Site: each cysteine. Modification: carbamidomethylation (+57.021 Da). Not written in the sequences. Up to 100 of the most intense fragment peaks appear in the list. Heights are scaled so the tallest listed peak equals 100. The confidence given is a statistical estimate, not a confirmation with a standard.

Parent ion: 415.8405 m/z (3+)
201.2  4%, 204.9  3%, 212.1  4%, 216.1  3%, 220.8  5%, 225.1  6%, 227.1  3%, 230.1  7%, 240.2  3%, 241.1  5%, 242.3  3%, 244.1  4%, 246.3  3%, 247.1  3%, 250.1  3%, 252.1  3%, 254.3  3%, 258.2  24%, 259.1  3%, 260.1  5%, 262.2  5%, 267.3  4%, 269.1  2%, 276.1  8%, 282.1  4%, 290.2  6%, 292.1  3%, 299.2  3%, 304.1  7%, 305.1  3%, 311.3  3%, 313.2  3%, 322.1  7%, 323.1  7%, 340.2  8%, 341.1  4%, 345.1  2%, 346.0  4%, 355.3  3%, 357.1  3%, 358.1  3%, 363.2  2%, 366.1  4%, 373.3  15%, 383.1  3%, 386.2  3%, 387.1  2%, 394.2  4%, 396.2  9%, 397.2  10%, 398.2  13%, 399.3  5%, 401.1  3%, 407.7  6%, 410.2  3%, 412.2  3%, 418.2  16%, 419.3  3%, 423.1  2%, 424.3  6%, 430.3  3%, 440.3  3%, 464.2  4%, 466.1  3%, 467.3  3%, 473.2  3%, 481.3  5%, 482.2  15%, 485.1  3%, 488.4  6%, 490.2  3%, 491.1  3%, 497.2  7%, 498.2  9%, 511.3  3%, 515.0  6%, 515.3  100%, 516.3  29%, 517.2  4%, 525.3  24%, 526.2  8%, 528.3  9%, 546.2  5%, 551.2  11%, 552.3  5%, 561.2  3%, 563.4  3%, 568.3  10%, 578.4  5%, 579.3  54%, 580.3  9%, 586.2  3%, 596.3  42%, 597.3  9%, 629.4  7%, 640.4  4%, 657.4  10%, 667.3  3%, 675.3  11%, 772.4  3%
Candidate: DSHGQAAPCM(+15.99)R (0.95)
PTMs: oxidation on M10
Calculated monoisotopic mass: 1244.5026 Da
Intensity explained: 24%
Bonds covered: 6 of 10
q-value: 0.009
Protein: Protein FAM117B (FAM117B, Q6P1L5)
Location: 236-246
Observed mass: 1244.500 Da
Stretches of unproven order: D1-H3, C9-R11
What each peak is: {"b3": 340.2, "b4": 397.2, "y3": 482.2, "b5": 525.3, "b5 M+1": 526.2, "y4": 579.3, "y4 M+1": 580.3, "b6": 596.3, "b6 M+1": 597.3}

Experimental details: The biological source of the sample is Homo sapiens. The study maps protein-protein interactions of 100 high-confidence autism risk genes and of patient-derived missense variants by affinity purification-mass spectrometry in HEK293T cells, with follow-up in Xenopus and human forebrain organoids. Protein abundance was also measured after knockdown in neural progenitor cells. Experimental condition: method: Orbitrap Fusion Lumos, label-free. The proteins had been digested by trypsin. Fragmented using HCD. MS2 resolution: low (0.5 m/z tolerance).